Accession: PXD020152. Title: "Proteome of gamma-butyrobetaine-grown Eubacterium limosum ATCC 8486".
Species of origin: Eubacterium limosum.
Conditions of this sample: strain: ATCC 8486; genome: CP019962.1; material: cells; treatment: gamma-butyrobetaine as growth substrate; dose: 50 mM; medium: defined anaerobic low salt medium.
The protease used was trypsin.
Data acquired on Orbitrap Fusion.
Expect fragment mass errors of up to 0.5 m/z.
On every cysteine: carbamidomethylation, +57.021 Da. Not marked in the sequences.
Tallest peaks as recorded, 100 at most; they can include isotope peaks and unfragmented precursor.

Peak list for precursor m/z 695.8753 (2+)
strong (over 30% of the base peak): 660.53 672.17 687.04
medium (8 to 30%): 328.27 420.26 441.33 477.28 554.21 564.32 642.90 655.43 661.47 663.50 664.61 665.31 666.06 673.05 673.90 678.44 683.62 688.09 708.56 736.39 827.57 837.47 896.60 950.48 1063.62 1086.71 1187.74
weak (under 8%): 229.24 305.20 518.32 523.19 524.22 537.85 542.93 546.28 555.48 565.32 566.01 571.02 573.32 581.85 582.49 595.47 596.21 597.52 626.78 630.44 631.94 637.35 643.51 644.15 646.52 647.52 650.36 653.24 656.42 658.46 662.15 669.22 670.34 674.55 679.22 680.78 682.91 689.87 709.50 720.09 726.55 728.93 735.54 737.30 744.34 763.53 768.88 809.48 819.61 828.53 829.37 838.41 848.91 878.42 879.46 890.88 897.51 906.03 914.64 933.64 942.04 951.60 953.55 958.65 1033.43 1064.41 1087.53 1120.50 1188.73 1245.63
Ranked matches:
* DIVILTATSGDTGK (confidence 99%)
Theoretical neutral mass: 1389.7351 Da; Share of listed intensity explained: 43%; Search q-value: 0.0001; Measured neutral mass: 1389.736 Da; Stretches of unproven order: D1-I2, G13-K14
Peaks accounted for:
229.24 b_2
305.20 y_3
328.27 b_3
420.26 y_4
441.33 b_4
477.28 y_5
546.28 y_6-H2O
564.32 y_6
565.32 y_6 isotope
637.35 b_6-H2O
655.43 b_6
656.42 b_6 isotope
665.31 y_7
687.04 p-H2O^2+
708.56 b_7-H2O
709.50 b_7-H2O isotope
726.55 b_7
736.39 y_8
737.30 y_8 isotope
809.48 b_8-H2O
827.57 b_8
828.53 b_8 isotope
837.47 y_9
838.41 y_9 isotope
896.60 b_9-H2O
897.51 b_9-H2O isotope
914.64 b_9
950.48 y_10
951.60 y_10 isotope
953.55 b_10-H2O
1063.62 y_11
1086.71 b_11
1087.53 b_11 isotope
1187.74 b_12
1188.73 b_12 isotope